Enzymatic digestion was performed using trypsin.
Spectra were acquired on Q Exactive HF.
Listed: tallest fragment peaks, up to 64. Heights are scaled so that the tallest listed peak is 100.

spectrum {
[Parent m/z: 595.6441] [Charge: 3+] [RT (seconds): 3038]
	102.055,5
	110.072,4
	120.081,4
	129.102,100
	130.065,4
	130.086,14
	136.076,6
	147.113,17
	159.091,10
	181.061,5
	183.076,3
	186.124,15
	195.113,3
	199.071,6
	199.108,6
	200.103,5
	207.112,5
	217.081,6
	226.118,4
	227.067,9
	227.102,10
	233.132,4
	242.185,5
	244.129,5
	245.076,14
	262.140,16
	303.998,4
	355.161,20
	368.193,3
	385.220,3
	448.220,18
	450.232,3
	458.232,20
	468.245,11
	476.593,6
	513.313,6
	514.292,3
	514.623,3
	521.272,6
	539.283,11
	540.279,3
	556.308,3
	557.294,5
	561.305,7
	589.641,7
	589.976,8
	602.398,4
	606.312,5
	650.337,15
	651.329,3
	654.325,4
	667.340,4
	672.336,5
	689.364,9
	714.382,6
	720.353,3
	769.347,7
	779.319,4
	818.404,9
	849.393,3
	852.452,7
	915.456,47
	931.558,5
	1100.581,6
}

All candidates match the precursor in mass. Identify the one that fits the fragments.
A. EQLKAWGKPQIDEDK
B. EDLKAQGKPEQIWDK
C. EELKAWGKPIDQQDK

B, peptide EDLKAQGKPEQIWDK. Number of matched b and y ions: 2 for A, 13 for B and 2 for C.

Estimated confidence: 0.99
Interpreted peaks: 102.06 is a1, 129.10 is y1-H2O, 130.09 is y1-NH3, 147.11 is y1, 159.09 is immonium W, 186.12 is internal GK, 199.11 is internal PE-CO, 200.10 is internal AQ, 217.08 is a2, 227.07 is b2-H2O, 227.10 is internal PE, 242.19 is internal LK, 244.13 is y2-H2O, 245.08 is b2, 262.14 is y2, 355.16 is internal PEQ, 385.22 is internal KAQG, 448.22 is y3, 458.23 is y7²⁺, 468.25 is b4-H2O, 476.59 is y12³⁺, 539.28 is b5-H2O, 557.29 is b5, 561.31 is y4, 589.64 is precursor-H2O³⁺, 589.98 is precursor-H2O³⁺+i, 606.31 is y10-NH3²⁺, 650.34 is y11²⁺, 654.33 is internal PEQIW, 667.34 is b6-H2O, 672.34 is y5-NH3, 689.36 is y5, 714.38 is y12²⁺, 769.35 is internal PEQIWD, 818.40 is y6, 852.45 is b8-H2O, 915.46 is y7, 1100.58 is y9